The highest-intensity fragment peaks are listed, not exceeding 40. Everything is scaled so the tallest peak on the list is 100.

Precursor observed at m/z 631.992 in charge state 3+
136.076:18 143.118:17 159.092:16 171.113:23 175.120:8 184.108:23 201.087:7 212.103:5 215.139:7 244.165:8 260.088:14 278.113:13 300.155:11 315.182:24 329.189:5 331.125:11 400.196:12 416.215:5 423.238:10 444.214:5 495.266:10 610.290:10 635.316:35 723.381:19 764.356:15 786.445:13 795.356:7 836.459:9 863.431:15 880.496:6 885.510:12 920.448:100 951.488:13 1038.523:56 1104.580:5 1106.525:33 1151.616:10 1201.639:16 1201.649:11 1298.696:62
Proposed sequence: VAELSGDAISDIIDNHPK
Confidence: 0.99
Lower-ranked matches: -
Formula: C81H132N22O30
Calculated mass: 1892.9480 Da
Backbone bonds with an ion: 10 of 17
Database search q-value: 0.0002
Protein match: Apolipoprotein/apolipophorin (BJF96_g5658, A0A2J8C1J6)
Residues: 184-201
Precursor neutral mass: 1892.954 Da
Order taken from the database: V1-A2, L4-A8, N15-H16, P17-K18
Labelled peaks: y2 = 244.17, y4 = 495.27, y5 = 610.29, y6 = 723.38, y7 = 836.46, y8 = 951.49, y9 = 1038.52, y10 = 1151.62, b2 = 171.11, b3 = 300.16, a2 = 143.12, internal SGD = 260.09, internal SGDA = 331.13

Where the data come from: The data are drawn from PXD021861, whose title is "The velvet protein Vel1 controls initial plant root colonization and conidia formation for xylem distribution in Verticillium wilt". organism=Verticillium dahliae JR2. The sample was digested using trypsin. Instrument: Q Exactive HF. Fragments with a clear isotope pattern were recalculated as singly charged ions.